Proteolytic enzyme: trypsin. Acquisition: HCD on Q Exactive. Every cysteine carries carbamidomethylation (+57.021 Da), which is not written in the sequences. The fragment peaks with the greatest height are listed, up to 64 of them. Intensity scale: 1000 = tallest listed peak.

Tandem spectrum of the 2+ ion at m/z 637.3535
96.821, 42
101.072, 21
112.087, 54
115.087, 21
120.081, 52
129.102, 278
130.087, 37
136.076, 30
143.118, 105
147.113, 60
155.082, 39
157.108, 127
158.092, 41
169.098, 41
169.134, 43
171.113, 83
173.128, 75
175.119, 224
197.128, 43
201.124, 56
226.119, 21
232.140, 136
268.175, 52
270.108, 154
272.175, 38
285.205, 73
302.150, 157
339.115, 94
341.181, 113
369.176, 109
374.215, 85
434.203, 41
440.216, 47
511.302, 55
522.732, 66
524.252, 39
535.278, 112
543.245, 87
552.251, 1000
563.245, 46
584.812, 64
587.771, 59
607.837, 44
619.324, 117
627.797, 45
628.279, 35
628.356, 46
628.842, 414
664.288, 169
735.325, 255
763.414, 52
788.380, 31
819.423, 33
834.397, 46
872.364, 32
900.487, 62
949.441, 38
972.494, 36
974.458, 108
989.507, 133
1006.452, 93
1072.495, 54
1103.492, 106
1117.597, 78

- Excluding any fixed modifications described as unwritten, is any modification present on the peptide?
  Negative.

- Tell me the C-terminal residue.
  The residue is arginine (R).

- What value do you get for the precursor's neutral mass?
  Multiplying (m/z − 1.00728) by 2 gives a neutral mass of 1272.692 Da.

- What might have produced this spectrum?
  #1 RKPEFLEQAR	99%

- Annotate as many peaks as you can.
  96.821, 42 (?)
101.072, 21 (imm(Q))
112.087, 54 (imm(R-NH3))
115.087, 21 (?)
120.081, 52 (imm(F))
129.102, 278 (?)
130.087, 37 (?)
136.076, 30 (?)
143.118, 105 (?)
147.113, 60 (?)
155.082, 39 (?)
157.108, 127 (y1-H2O)
158.092, 41 (y1-NH3)
169.098, 41 (?)
169.134, 43 (?)
171.113, 83 (?)
173.128, 75 (?)
175.119, 224 (y1)
197.128, 43 (?)
201.124, 56 (?)
226.119, 21 (?)
232.140, 136 (?)
268.175, 52 (b2-NH3)
270.108, 154 (?)
272.175, 38 (?)
285.205, 73 (b2)
302.150, 157 (?)
339.115, 94 (?)
341.181, 113 (?)
369.176, 109 (?)
374.215, 85 (y3)
434.203, 41 (?)
440.216, 47 (?)
511.302, 55 (b4)
522.732, 66 (?)
524.252, 39 (?)
535.278, 112 (?)
543.245, 87 (?)
552.251, 1000 (?)
563.245, 46 (?)
584.812, 64 (?)
587.771, 59 (?)
607.837, 44 (?)
619.324, 117 (?)
627.797, 45 (?)
628.279, 35 (?)
628.356, 46 (p-H2O++)
628.842, 414 (p-NH3++)
664.288, 169 (?)
735.325, 255 (?)
763.414, 52 (y6)
788.380, 31 (?)
819.423, 33 (?)
834.397, 46 (?)
872.364, 32 (?)
900.487, 62 (b7)
949.441, 38 (?)
972.494, 36 (y8-NH3)
974.458, 108 (?)
989.507, 133 (y8)
1006.452, 93 (?)
1072.495, 54 (?)
1103.492, 106 (?)
1117.597, 78 (y9)
Probable second peptide in the scan: VAPGDVATESDGR, charge 2, m/z 637.30; its peaks: b2 171.113, y2 232.140, y4 434.203, b5 440.216, y5 563.245, y6 664.288, y7 735.325, y8 834.397, y10 1006.452, y11 1103.492